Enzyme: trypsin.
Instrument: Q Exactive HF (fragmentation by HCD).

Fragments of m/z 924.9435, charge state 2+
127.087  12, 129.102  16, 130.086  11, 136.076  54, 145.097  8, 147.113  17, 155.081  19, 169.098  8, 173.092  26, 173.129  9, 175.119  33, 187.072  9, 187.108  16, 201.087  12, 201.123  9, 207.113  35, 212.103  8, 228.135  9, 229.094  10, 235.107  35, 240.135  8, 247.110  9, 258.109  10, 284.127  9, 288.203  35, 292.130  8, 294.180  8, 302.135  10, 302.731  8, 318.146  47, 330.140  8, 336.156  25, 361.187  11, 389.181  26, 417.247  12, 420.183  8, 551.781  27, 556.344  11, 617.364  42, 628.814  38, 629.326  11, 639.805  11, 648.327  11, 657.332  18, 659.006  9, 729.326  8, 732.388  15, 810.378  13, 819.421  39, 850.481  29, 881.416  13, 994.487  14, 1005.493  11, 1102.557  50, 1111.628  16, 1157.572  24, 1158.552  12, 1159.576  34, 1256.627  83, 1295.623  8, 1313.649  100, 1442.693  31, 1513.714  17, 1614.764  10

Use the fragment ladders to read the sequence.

The neutral mass is 1847.872 Da for the 2+ precursor at m/z 924.9435.

Starting from water plus a proton (19.018), the y series reads from the C-terminus:
y1 175.119: +156.101 = R
y2 288.203: +113.084 = L/I
y3 417.247: +129.044 = E
y5 617.364: +200.117 = perhaps L/I + S, or T + V (order unknown)
y6 732.388: +115.024 = D
y7 819.421: +87.033 = S
y8 1005.493: +186.072 = W
y9 1102.557: +97.064 = P
y10 1159.576: +57.019 = G
y11 1256.627: +97.051 = P
y12 1313.649: +57.022 = G
y13 1442.693: +129.044 = E
y14 1513.714: +71.021 = A
y15 1614.764: +101.050 = T
Intact peptide (MH+) less the final y ion: 234.12 = perhaps A + Y, or F + S, or H + P (order unknown)

The b ladder begins at 1.007 (a proton) and is read from the N-terminus:
b2 235.107: +234.100 = perhaps A + Y, or F + S, or H + P (order unknown)
b3 336.156: +101.049 = T

Together the steps give <234.100>TAEGPGPWSD<200.117>ELR, with each open stretch written as its mass. Each L may be isoleucine.

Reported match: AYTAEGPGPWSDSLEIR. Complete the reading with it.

- AY: calculated 234.100, observed 234.100
- SL: calculated 200.116, observed 200.117
Calculated mass 1847.869 Da; observed 1847.872 Da.

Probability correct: 0.99
Peak assignments:
175.12  y1
288.20  y2
417.25  y3
617.36  y5
732.39  y6
819.42  y7
1005.49  y8
1102.56  y9
551.78  y9 2+
1159.58  y10
1256.63  y11
628.81  y11 2+
1313.65  y12
657.33  y12 2+
1442.69  y13
1513.71  y14
1614.76  y15
235.11  b2
336.16  b3
1295.62  y12-H2O
648.33  y12-H2O 2+
318.15  b3-H2O
389.18  b4-H2O
729.33  b8-H2O
207.11  a2
127.09  GP-CO internal
145.10  TA-CO internal
155.08  GP internal
173.09  TA internal
173.13  SL-CO internal
187.07  EG internal
201.09  AE internal
201.12  SL internal
212.10  GPG internal
258.11  AEG internal
302.14  TAE internal
136.08  immonium Y